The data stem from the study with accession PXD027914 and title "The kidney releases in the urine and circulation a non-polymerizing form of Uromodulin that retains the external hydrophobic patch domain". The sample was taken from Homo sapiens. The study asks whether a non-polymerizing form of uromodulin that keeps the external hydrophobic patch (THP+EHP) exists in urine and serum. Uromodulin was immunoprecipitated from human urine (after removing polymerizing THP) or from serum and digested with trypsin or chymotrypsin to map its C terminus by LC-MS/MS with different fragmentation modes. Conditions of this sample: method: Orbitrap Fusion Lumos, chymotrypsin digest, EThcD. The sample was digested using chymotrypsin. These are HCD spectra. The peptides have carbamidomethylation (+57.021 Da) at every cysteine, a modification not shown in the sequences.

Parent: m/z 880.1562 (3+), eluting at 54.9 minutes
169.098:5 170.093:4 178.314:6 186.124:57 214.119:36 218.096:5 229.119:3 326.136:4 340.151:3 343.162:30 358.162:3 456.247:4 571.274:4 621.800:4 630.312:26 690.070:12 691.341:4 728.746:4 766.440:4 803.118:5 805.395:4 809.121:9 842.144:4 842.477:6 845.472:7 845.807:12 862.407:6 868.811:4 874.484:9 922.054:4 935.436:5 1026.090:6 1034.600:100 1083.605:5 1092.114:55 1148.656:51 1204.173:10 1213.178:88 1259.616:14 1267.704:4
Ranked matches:
#1 NVEIDPEIQKVKSREREQIKSL: 60%
Measured neutral mass: 2637.447 Da
Fragment assignments: 1034.60 [y17(2+)], 1213.18 [y20(2+)], 186.12 [a2], 1092.11 [y18(2+)], 1148.66 [y19(2+)], 214.12 [b2], 343.16 [b3], 1204.17 [y20-18(2+)], 809.12 [y20(3+)], 874.48 [precursor-17(3+)], 842.48 [y21(3+) M+1], 1026.09 [y17-17(2+)], 1083.61 [y18-17(2+)], 456.25 [b4], 571.27 [b5], 326.14 [b3-17], 842.14 [y21(3+)], 229.12 [internal VE], 340.15 [internal EID-18], 358.16 [internal EID]